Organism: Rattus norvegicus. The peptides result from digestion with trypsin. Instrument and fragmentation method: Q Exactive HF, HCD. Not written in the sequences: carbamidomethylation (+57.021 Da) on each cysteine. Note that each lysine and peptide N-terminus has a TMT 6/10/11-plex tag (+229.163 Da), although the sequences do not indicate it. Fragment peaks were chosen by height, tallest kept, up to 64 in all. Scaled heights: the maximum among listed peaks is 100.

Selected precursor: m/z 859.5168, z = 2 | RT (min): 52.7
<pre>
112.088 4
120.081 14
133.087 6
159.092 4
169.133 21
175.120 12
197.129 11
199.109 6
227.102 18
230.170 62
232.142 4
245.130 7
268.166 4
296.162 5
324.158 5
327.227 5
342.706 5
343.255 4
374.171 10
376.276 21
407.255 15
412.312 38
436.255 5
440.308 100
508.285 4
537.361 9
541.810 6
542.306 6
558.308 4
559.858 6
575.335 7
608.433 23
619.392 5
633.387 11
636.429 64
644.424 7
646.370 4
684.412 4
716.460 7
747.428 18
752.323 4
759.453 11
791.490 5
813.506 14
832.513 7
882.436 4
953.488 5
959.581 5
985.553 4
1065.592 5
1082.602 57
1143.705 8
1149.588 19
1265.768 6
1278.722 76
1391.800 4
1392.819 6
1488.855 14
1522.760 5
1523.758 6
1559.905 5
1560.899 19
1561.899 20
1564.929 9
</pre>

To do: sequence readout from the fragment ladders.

In neutral form, the 2+ precursor at m/z 859.5168 has a mass of 1717.019 Da.

We read the y series from the C-terminus, starting from water plus a proton (19.018):
y1 175.120: +156.102 = R
y2 232.142: +57.022 = G
y? 575.335: +343.193 = a gap (residues unknown)
y? 646.370: +71.035 = A
y? 759.453: +113.083 = L/I
y? 985.553: +226.100 = a gap that fits E + P (order open)
y? 1082.602: +97.049 = P
y? 1278.722: +196.120 = a gap that fits P + V (order open)
y? 1391.800: +113.078 = L/I
What is left from the last y ion to MH+: 326.23 = P with the terminal +229.16

b ions, from the N-terminus, starting at a proton (1.007):
b1 327.227: +326.220 = P with the terminal +229.16
b2 440.308: +113.081 = L/I
b3 537.361: +97.053 = P
b4 636.429: +99.068 = V
b? 959.581: +323.152 = a gap that fits H + W (order open)
b? 1143.705: +184.124 = a gap that fits A + L/I (order open)

Putting the steps together: PLPVP{226.100}LA{343.193}GR. This is not a full sequence. L is written for L/I.

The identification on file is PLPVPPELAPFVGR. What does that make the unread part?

- PE: calculated 226.095, observed 226.100
- PFV: calculated 343.190, observed 343.193
The whole peptide comes to 1717.013 Da, against 1717.019 measured.

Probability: 99%
Assignments: 112.088: imm(R-NH3); 120.081: imm(F); 169.133: internal-PV-CO; 175.120: y1; 197.129: internal-PV; 199.109: internal-PE-CO; 227.102: internal-PE; 230.170: tag ion; 232.142: y2; 245.130: internal-PF; 324.158: internal-PPE; 327.227: b1; 412.312: a2; 440.308: b2; 537.361: b3; 541.810: y10(2+); 558.308: y5-NH3; 575.335: y5; 608.433: a4; 636.429: b4; 646.370: y6; 759.453: y7; 959.581: b7; 985.553: y9; 1082.602: y10; 1143.705: b9; 1278.722: y12; 1391.800: y13